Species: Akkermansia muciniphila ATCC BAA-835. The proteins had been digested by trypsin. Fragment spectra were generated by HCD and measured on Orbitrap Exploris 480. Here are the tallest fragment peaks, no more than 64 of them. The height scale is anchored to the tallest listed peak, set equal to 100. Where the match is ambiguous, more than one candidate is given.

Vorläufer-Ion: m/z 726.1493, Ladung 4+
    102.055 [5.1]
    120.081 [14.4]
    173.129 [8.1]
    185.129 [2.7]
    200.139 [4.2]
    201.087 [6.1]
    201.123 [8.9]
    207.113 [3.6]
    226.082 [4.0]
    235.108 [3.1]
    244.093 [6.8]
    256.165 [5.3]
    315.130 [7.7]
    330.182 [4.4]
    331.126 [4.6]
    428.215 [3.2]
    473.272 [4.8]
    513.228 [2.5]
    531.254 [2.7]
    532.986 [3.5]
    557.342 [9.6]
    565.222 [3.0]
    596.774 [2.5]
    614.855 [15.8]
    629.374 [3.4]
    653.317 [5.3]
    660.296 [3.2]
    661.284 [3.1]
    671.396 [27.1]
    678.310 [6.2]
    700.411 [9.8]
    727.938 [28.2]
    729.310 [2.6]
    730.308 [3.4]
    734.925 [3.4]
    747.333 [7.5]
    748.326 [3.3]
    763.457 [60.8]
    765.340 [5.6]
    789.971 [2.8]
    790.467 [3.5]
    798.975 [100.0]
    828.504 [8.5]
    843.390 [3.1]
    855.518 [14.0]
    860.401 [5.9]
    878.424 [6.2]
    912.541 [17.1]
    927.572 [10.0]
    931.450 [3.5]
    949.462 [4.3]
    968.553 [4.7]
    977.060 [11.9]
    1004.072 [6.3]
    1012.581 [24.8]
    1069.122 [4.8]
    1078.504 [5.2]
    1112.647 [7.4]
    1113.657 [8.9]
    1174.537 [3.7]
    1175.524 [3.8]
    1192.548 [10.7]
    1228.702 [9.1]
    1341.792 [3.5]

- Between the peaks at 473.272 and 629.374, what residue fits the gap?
  Gap: 156.102 | Match: arginine (R) | Residue mass: 156.101

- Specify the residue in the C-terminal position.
  Lysine [K].

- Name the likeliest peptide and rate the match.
  1. LSFSNESIAENIAALIDSVVKARPASAK 99%

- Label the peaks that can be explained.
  {"Imm-E": 102.055, "Imm-F": 120.081, "a2": 173.129, "int IA": 185.129, "y2-H2O": 200.139, "int AE": 201.087, "b2": 201.123, "int SF-CO": 207.113, "int NE-H2O": 226.082, "int SF": 235.108, "int NE": 244.093, "int IAA": 256.165, "int AEN": 315.130, "b3-H2O": 330.182, "int SNE": 331.126, "int IAEN": 428.215, "y5": 473.272, "b5-H2O": 531.254, "y16 3+": 532.986, "y11 2+": 557.342, "y12 2+": 614.855, "y6": 629.374, "b6-H2O": 660.296, "b6-NH3": 661.284, "y13 2+": 671.396, "b6": 678.310, "y7": 700.411, "y14 2+": 727.938, "b7-H2O": 747.333, "y15 2+": 763.457, "b7": 765.340, "y16-H2O 2+": 789.971, "y16-NH3 2+": 790.467, "y16 2+": 798.975, "y8": 828.504, "y17 2+": 855.518, "b8": 878.424, "y18 2+": 912.541, "y9": 927.572, "b9-H2O": 931.450, "b9": 949.462, "y19-NH3 2+": 968.553, "y19 2+": 977.060, "y20-NH3 2+": 1004.072, "y20 2+": 1012.581, "y21 2+": 1069.122, "b10": 1078.504, "y22 2+": 1112.647, "b11-H2O": 1174.537, "b11-NH3": 1175.524, "b11": 1192.548, "y12": 1228.702, "y13": 1341.792}

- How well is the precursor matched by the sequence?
  The mass error is +2.5 ppm, as the calculated m/z is 726.1475.

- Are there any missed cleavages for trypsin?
  missed=1; after K21.

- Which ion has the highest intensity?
  m/z 798.975 is identified as y16 2+, representing the last 16 residues (AALIDSVVKARPASAK), charge 2+.